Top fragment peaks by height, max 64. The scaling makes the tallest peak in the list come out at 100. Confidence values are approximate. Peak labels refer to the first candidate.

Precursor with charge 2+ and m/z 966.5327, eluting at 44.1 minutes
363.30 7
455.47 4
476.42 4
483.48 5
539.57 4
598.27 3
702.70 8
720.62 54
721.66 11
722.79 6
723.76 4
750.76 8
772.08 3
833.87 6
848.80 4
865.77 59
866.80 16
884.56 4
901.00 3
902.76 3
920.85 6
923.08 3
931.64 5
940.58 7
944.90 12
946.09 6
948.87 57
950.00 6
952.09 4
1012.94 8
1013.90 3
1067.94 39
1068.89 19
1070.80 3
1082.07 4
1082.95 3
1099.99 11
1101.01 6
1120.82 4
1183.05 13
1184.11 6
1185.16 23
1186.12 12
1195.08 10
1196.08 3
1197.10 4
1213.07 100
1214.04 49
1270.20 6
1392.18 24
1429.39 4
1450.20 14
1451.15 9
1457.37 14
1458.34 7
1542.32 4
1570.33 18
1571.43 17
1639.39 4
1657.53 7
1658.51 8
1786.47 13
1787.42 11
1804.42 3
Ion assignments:
720.62	y6
833.87	y7 +L
920.85	y8 +S
1067.94	y9 +F
1183.05	y10 +D
1450.20	y13 +PGI
483.48	b4
750.76	b7 +PGI
865.77	b8 +D
1012.94	b9 +F
1099.99	b10 +S
1213.07	b11 +L
1570.33	b14 +PFL
702.70	y6-H2O
902.76	y8-H2O
848.80	b8-NH3
1082.07	b10-H2O
1195.08	b11-H2O
1639.39	b15-H2O
1542.32	a14
721.66	y6 iso1
866.80	b8 iso1
1013.90	b9 iso1
1068.89	y9 iso1
1101.01	b10 iso1
1184.11	y10 iso1
1214.04	b11 iso1
1451.15	y13 iso1
1571.43	b14 iso1
Candidate sequences: {"RVNLPGIDFSLPFLSEK": "secure"}
Intensity explained: 64% | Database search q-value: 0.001 | Protein match: Pyruvate kinase (pyk, A0AAE2JT26) | Residues: 168-184 | Measured neutral mass: 1931.051 Da | Order not shown by the fragments: R1-L4, P5-I7, P12-L14, S15-K17

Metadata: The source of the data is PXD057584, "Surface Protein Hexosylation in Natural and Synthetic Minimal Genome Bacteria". The study covers Mycoplasmoides genitalium G37 and Mycoplasma mycoides subsp. capri str. GM12. Experimental condition: strain: JCVI-Syn3A; material: membrane-enriched cell fraction; genotype: synthetic minimal genome; medium: SP4 medium with 3 mg/mL maltose; time: stationary phase; extract: trypsin/Lys-C digest, C18 cleanup. The protease used was trypsin. Spectra were acquired on LTQ Orbitrap Velos Pro. Fragment m/z values are accurate only to about 0.5.